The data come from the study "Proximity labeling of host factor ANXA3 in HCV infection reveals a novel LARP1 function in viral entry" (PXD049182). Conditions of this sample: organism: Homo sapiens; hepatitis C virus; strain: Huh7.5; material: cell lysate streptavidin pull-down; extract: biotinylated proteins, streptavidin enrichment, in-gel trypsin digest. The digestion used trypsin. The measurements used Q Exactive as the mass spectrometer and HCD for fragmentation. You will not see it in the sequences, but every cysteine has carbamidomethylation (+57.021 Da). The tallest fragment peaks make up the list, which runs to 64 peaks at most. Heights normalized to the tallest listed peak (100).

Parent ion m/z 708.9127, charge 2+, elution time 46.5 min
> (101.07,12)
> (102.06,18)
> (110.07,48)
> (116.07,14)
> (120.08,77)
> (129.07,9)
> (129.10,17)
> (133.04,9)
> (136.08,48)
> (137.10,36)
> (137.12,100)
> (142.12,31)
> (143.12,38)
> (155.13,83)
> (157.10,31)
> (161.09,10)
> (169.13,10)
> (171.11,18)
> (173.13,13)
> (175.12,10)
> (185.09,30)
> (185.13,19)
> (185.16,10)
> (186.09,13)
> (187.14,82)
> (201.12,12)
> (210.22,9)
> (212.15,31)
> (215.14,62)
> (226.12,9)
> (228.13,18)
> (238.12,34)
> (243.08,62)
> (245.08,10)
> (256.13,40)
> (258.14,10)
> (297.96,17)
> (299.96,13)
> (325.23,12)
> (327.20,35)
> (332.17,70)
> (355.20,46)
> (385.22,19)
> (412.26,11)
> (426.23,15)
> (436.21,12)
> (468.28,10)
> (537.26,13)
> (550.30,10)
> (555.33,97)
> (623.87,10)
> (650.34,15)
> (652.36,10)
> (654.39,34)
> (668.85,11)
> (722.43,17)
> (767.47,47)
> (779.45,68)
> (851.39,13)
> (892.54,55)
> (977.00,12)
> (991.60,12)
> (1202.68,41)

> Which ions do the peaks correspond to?
y1 +K(+8) at 155.13, y2 +G at 212.15, y3 +I at 325.23, y4 +S at 412.26, y7 +PNV at 722.43, y8 +G at 779.45, y9 +L at 892.54, y10 +V at 991.60, y13++ +PSA at 623.87, b2 +VA at 171.11, b4 +PS at 355.20, b5 +A at 426.23, y1-H2O at 137.12, a2 at 143.12, a4 at 327.20, internal APS-H2O at 238.12, internal APS at 256.13, internal SAV at 258.14

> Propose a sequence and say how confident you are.
VAPSAVLGPNVSIGK(+8) (90%)